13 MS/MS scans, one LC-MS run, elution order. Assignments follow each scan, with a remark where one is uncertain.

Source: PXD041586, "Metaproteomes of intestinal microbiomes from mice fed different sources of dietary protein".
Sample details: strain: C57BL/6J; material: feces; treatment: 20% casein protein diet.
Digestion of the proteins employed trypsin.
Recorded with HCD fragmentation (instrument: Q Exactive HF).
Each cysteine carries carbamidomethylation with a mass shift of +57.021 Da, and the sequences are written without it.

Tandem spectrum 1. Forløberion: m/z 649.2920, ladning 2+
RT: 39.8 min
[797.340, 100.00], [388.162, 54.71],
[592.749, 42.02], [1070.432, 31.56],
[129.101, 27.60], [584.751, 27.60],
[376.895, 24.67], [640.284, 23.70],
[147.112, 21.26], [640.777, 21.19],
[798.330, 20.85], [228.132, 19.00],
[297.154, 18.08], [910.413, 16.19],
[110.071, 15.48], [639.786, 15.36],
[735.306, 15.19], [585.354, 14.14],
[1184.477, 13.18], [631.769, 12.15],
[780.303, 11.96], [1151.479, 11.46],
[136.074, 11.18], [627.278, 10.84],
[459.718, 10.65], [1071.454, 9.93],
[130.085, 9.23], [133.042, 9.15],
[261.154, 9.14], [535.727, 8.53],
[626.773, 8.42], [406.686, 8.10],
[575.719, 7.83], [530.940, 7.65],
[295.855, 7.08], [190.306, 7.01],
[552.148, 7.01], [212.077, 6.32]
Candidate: INCIPDQSSNK plus a sodium ion in place of a proton (+21.982 Da), site not determined - 0.90
Peak assignments: 147.112 y1 +K, 261.154 y2 +N, 797.340 y7, 910.413 y8 +I, 1070.432 y9 +C, 535.727 y9(2+), 1184.477 y10 +N, 592.749 y10(2+), 228.132 b2 +IN, 388.162 b3 +C, 735.306 b6 +IPD(na), 1151.479 b10, 129.101 y1-H2O, 130.085 y1-NH3, 780.303 y7-NH3, 640.284 precursor-H2O(2+), 640.777 precursor-NH3(2+), 133.042 imm(C(cam))

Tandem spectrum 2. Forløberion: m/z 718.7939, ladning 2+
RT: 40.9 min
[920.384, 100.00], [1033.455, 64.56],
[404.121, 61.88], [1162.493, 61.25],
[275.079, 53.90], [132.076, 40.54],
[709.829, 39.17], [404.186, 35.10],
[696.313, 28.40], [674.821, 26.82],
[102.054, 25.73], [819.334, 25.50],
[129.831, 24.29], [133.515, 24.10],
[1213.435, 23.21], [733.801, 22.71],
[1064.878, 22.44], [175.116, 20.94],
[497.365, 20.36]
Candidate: NCEITCRPEEE - 0.90
PTMs: only the fixed ones
Intensity explained: 54%
Peak assignments: 819.334 y6, 920.384 y7 +T, 1033.455 y8 +I, 1162.493 y9 +E, 275.079 b2 +NC, 404.121 b3 +E, 102.054 imm(E)

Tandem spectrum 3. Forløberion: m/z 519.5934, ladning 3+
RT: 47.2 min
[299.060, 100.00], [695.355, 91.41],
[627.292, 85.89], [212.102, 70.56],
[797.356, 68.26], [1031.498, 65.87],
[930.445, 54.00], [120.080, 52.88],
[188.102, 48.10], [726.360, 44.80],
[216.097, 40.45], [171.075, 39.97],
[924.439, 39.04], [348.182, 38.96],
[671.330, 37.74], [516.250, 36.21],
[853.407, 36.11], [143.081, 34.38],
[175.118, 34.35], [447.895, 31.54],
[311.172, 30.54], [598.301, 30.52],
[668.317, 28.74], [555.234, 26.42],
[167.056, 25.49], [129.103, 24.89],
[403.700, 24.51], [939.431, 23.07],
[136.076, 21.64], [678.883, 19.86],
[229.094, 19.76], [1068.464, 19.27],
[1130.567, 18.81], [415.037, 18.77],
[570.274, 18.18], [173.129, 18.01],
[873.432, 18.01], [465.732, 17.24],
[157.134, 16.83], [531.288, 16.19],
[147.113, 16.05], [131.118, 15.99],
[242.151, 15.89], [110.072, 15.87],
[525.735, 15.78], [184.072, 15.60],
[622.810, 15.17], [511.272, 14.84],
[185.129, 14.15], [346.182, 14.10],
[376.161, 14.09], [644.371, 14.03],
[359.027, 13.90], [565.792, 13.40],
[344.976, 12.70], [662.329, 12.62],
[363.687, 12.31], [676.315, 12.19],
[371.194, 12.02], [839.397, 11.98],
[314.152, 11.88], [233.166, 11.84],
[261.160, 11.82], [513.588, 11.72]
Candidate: NNLFKDEPSAQHR picked at isotope +1 - 0.99
PTMs: none
Intensity explained: 21%
Peak assignments: 175.118 y1 +R, 511.272 y4 +AQH, 598.301 y5 +S, 695.355 y6 +P, 348.182 y6(2+), 939.431 y8 +DE, 229.094 b2 +NN, 622.810 b11(2+), 403.700 y7-H2O(2+), 513.588 precursor-NH3(3+), 110.072 imm(H), 120.080 imm(F)

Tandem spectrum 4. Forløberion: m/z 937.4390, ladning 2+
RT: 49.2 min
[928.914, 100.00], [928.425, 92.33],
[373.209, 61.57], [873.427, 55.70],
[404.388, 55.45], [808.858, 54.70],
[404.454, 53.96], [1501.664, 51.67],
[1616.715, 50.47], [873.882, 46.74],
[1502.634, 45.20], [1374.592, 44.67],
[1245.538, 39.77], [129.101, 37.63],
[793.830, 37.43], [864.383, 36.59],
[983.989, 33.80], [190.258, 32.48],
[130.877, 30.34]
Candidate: KEIEELYTNTEEPEK plus a sodium ion in place of a proton (+21.982 Da), site not determined - 0.40
Peak assignments: 373.209 y3 +PEK, 1245.538 y10, 1374.592 y11 +E, 1616.715 y13 +IE, 808.858 y13(2+), 1501.664 b12, 864.383 b14(2+) +PE, 129.101 y1-H2O, 928.425 precursor-H2O(2+), 928.914 precursor-NH3(2+)

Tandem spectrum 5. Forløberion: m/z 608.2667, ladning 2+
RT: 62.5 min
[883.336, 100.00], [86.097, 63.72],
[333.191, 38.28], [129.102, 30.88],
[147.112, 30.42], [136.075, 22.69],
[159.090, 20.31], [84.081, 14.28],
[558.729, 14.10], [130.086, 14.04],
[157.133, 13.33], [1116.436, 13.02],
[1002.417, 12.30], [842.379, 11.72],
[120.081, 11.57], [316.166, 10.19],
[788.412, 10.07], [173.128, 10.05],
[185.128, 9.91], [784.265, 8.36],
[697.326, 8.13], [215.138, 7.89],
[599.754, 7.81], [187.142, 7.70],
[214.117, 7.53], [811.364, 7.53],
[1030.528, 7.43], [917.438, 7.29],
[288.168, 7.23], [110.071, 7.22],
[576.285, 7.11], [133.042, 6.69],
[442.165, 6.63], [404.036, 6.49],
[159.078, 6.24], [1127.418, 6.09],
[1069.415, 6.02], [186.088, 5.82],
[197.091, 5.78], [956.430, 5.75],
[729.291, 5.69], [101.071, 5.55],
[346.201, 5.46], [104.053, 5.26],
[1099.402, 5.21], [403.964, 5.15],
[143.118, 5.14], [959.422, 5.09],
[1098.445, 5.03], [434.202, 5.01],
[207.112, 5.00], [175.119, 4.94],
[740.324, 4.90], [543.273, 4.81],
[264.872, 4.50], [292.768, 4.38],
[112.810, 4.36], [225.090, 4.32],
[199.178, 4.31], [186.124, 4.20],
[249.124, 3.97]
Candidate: VNCICVDWK and a sodium ion in place of a proton (+21.982 Da), position not fixed by the fragments - 0.90
Peak assignments: 147.112 y1 +K, 333.191 y2 +W, 729.291 y5 +CVD(na), 842.379 y6 +I, 1002.417 y7 +C, 558.729 y8(2+) +N, 214.117 b2 +VN, 883.336 b7, 1069.415 b8 +W, 129.102 y1-H2O, 130.086 y1-NH3, 316.166 y2-NH3, 1098.445 y8-H2O, 197.091 b2-NH3, 186.124 a2, 599.754 precursor-NH3(2+), 84.081 imm(K-NH3), 86.097 imm(L/I), 133.042 imm(C(cam)), 159.090 imm(W)

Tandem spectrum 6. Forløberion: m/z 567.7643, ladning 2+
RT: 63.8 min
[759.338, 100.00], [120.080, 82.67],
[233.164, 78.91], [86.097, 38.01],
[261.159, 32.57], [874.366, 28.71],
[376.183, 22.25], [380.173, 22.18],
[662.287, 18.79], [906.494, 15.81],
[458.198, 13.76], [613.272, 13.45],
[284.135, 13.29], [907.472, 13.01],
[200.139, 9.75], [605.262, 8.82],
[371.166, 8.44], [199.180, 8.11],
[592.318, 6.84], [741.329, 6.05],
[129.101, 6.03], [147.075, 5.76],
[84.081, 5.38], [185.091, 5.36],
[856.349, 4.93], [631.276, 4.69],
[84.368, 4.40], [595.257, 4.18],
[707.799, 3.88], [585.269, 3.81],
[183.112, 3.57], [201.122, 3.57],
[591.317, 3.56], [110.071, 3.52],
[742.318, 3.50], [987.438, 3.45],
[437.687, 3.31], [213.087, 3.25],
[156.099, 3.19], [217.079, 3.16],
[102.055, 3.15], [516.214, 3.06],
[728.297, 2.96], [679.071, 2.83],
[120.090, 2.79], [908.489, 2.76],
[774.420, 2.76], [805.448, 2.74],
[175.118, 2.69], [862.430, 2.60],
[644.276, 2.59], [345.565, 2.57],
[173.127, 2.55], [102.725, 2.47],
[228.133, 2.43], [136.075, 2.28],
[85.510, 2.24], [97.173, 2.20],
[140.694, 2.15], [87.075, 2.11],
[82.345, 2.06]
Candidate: FLDPGFSSHQ - 0.99
PTMs: none
Intensity explained: 77%
Peak assignments: 147.075 y1 +Q, 284.135 y2 +H, 371.166 y3 +S, 458.198 y4 +S, 605.262 y5 +F, 662.287 y6 +G, 759.338 y7 +P, 380.173 y7(2+), 874.366 y8 +D, 437.687 y8(2+), 987.438 y9 +L, 261.159 b2 +FL, 376.183 b3 +D, 644.276 y6-H2O, 741.329 y7-H2O, 742.318 y7-NH3, 856.349 y8-H2O, 233.164 a2, 185.091 internal DP-CO, 213.087 internal DP, 613.272 internal PGFSSH, 86.097 imm(L/I), 110.071 imm(H), 120.080 imm(F)

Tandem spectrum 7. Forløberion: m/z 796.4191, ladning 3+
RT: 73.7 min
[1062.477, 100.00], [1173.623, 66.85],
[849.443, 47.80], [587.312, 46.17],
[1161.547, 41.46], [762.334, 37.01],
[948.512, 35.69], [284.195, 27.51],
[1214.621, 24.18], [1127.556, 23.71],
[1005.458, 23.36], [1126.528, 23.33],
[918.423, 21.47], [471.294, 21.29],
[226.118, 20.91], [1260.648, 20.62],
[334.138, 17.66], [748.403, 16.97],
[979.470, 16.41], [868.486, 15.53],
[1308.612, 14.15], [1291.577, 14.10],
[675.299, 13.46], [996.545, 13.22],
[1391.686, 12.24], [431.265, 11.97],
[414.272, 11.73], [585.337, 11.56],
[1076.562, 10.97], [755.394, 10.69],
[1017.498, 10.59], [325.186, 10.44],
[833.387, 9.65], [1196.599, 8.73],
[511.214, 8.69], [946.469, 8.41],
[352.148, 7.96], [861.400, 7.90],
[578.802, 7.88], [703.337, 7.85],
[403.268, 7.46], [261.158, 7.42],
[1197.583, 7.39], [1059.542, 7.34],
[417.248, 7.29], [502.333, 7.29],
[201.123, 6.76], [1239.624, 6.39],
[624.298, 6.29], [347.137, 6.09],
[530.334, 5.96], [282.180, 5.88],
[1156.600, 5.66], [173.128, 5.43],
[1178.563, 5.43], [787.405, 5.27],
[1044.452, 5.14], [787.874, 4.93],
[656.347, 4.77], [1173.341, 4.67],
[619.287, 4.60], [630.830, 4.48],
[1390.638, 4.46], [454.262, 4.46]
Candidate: VKQN(deam)GNLLQMSPQVTYNPNLK - 0.70; VKQNGN(deam)LLQMSPQVTYNPNLK - 0.20
Peak assignments (top candidate): 471.294 y4, 585.337 y5 +N, 748.403 y6 +Y, 849.443 y7 +T, 948.512 y8 +V, 1076.562 y9 +Q, 1173.623 y10 +P, 587.312 y10(2+), 1260.648 y11 +S, 630.830 y11(2+), 1391.686 y12 +M, 755.394 b7, 868.486 b8 +L, 996.545 b9 +Q, 1214.621 b11 +MS, 656.347 b12(2+) +P, 454.262 y4-NH3, 1059.542 y9-NH3, 1156.600 y10-NH3, 578.802 y10-NH3(2+), 624.298 b6-H2O, 1196.599 b11-H2O, 1197.583 b11-NH3, 173.128 internal VT-CO, 201.123 internal VT, 226.118 internal PQ, 325.186 internal PQV, 347.137 internal QMS, 703.337 internal PQVTYN

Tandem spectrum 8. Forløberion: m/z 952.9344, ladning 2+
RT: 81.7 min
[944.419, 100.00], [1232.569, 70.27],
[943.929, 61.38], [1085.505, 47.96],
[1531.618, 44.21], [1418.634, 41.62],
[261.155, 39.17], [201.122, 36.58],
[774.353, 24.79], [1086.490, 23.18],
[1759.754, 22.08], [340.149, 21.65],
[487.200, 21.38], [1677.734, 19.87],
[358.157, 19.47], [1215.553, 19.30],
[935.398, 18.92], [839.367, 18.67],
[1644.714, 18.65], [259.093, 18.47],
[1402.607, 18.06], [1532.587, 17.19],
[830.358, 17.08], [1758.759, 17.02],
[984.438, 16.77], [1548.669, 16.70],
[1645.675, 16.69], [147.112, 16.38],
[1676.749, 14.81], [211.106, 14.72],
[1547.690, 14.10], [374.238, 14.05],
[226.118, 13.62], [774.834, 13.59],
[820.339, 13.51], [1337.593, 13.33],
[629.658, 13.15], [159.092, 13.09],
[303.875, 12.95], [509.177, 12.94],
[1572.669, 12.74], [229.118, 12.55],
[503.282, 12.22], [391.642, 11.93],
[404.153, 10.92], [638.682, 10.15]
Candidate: EVEEWFTTQTEELNK with a sodium ion in place of a proton (+21.982 Da); the site is not settled - 0.90
Peak assignments: 147.112 y1 +K, 261.155 y2 +N, 374.238 y3 +L, 503.282 y4 +E, 1085.505 y9, 1232.569 y10 +F, 1418.634 y11 +W, 1547.690 y12 +E, 774.353 y12(2+), 1676.749 y13 +E, 229.118 b2 +EV, 358.157 b3 +E, 487.200 b4 +E, 820.339 b6 +WF, 1531.618 b12, 1644.714 b13 +L, 1758.759 b14 +N, 1215.553 y10-NH3, 830.358 y13-NH3(2+), 211.106 b2-H2O, 340.149 b3-H2O, 201.122 a2, 943.929 precursor-H2O(2+), 944.419 precursor-NH3(2+), 259.093 internal EE, 159.092 imm(W), 1759.754 b14 13C

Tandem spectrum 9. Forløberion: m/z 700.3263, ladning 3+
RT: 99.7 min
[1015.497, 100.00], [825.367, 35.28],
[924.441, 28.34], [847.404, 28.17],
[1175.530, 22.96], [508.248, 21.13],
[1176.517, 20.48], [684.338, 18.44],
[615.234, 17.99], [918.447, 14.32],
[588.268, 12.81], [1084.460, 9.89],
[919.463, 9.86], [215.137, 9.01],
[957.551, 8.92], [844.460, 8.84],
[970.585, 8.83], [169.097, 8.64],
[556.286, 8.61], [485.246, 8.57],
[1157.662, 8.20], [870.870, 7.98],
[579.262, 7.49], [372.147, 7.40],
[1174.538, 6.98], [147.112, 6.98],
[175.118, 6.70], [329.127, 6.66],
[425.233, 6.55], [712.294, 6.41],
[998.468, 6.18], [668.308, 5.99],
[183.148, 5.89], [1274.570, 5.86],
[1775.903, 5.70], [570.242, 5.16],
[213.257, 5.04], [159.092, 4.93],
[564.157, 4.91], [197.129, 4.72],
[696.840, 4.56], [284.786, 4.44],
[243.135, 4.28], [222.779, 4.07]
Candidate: N(deam)QQQDPLVCPAYQAYFR - 0.75; NQ(deam)QQDPLVCPAYQAYFR - 0.15; NQQ(deam)QDPLVCPAYQAYFR - 0.05
Peak assignments (top candidate): 175.118 y1 +R, 485.246 y3 +YF, 556.286 y4 +A, 684.338 y5 +Q, 847.404 y6 +Y, 918.447 y7 +A, 1015.497 y8 +P, 508.248 y8(2+), 1175.530 y9 +C, 588.268 y9(2+), 372.147 b3 +N(deam)QQ, 615.234 b5 +QD, 712.294 b6 +P, 825.367 b7 +L, 924.441 b8 +V, 1084.460 b9 +C, 998.468 y8-NH3, 169.097 internal PA, 329.127 internal CPA

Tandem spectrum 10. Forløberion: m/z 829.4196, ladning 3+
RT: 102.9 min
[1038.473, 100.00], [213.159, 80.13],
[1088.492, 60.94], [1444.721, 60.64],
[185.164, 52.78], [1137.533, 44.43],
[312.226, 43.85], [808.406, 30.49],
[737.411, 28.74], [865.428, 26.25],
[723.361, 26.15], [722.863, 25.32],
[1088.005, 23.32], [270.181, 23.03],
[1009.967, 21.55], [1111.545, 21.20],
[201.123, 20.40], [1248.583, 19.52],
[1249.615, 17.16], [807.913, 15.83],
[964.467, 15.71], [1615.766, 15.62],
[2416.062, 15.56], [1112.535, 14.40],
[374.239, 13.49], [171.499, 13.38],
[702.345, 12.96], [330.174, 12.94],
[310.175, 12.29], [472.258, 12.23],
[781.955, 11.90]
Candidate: VIVVGCEN(deam)GLPVHFDESFITPR - 0.85
PTMs: deamidation on N8
Intensity explained: 65%
Peak assignments: 964.467 y8, 1111.545 y9 +F, 1248.583 y10 +H, 1444.721 y12 +PV, 722.863 y12(2+), 807.913 y14(2+) +GL, 865.428 y15(2+) +N(deam), 1009.967 y17(2+) +CE, 1038.473 y18(2+) +G, 1088.005 y19(2+) +V, 1137.533 y20(2+) +V, 213.159 b2 +VI, 312.226 b3 +V, 185.164 a2, 723.361 y12(2+) 13C

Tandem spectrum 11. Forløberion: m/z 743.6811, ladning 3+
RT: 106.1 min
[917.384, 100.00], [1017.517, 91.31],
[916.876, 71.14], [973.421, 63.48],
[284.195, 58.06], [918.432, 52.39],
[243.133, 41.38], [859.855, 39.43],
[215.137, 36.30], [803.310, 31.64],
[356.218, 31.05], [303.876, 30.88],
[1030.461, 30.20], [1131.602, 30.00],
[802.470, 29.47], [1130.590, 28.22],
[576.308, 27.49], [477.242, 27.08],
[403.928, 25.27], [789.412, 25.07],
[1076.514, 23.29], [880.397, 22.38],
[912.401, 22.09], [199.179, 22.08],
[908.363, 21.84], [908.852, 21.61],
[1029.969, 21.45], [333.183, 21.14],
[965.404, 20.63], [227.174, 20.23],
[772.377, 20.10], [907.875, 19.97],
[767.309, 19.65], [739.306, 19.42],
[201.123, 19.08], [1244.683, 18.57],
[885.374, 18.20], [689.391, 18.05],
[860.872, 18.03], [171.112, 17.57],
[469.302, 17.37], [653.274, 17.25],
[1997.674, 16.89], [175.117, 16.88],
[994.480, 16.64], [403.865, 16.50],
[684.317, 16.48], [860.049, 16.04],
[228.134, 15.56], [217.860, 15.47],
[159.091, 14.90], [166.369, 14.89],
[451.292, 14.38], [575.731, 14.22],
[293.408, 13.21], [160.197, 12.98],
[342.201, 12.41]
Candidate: GLIINLEDGEICLNSMQCK plus a sodium ion in place of a proton (+21.982 Da), site not determined - 0.90
Peak assignments: 653.274 y5, 767.309 y6 +N, 880.397 y7 +L, 803.310 y13(2+), 859.855 y14(2+) +L, 916.876 y15(2+) +N, 973.421 y16(2+) +I, 1029.969 y17(2+) +I, 171.112 b2 +GL, 284.195 b3 +I, 1076.514 b10, 907.875 y15-H2O(2+), 908.363 y15-NH3(2+), 917.384 y15(2+) 13C, 1030.461 y17(2+) 13C

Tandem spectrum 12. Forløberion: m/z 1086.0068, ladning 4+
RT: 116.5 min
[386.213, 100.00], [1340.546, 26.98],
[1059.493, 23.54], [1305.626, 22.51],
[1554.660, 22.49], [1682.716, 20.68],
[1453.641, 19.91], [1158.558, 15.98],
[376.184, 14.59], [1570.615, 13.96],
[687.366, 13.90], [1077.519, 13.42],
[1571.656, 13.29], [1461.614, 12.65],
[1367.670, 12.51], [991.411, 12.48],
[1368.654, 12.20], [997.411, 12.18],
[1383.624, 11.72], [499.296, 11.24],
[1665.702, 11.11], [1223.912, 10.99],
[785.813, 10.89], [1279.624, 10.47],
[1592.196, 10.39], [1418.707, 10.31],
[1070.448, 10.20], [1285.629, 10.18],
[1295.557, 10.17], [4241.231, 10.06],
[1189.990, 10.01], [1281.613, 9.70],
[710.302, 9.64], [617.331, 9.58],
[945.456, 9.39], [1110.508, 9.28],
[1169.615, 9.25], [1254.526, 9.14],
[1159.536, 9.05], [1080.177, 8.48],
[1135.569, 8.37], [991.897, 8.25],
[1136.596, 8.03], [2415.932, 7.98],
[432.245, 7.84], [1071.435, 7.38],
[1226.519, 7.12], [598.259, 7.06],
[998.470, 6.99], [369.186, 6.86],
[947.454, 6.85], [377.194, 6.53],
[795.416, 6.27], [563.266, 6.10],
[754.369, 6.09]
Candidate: EDAGHYQCGAHSSGLPQEGWPIQTWQLFVNEESTIPNR picked at isotope +2 - 0.65; EDAGHYQCGAHSSGLPQ(deam)EGWPIQTWQLFVNEESTIPNR picked at isotope +1 - 0.20
Peak assignments (top candidate): 386.213 y3 +PNR, 499.296 y4 +I, 687.366 y6 +ST, 945.456 y8 +EE, 1059.493 y9 +N, 1158.558 y10 +V, 1305.626 y11 +F, 1418.707 y12 +L, 1570.615 b15, 785.813 b15(2+), 991.411 b19(2+), 369.186 y3-NH3, 1077.519 y18-H2O(2+), 1295.557 b24-NH3(2+), 598.259 internal PQEGW

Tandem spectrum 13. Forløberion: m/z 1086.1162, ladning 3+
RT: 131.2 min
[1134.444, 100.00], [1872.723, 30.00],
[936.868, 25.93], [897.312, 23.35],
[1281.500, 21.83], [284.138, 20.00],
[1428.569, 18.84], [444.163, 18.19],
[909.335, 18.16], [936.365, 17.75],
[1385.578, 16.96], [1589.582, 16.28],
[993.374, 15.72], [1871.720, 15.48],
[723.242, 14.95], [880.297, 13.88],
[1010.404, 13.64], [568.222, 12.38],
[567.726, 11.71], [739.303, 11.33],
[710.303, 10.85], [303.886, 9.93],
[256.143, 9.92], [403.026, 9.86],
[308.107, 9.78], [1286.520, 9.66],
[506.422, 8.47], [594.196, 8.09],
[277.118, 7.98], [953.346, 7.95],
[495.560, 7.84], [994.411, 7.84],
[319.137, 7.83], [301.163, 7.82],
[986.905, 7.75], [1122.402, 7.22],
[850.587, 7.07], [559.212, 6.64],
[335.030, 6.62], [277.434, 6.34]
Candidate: NCCFSN(deam)LIFEVPWCFFPQSVEDCHY - 0.55; N(deam)CCFSNLIFEVPWCFFPQSVEDCHY - 0.30
Peak assignments (top candidate): 319.137 y2 +HY, 594.196 y4 +DC, 723.242 y5 +E, 909.335 y7 +SV, 1134.444 y9 +PQ, 567.726 y9(2+), 1281.500 y10 +F, 1428.569 y11 +F, 1871.720 y14 +PWC, 936.365 y14(2+), 897.312 b7, 1010.404 b8 +I, 1286.520 b10 +FE, 1385.578 b11 +V, 559.212 y9-NH3(2+), 880.297 b7-NH3, 993.374 b8-NH3, 256.143 internal PW-CO, 277.118 internal FE, 284.138 internal PW, 936.868 y14(2+) 13C, 1872.723 y14 13C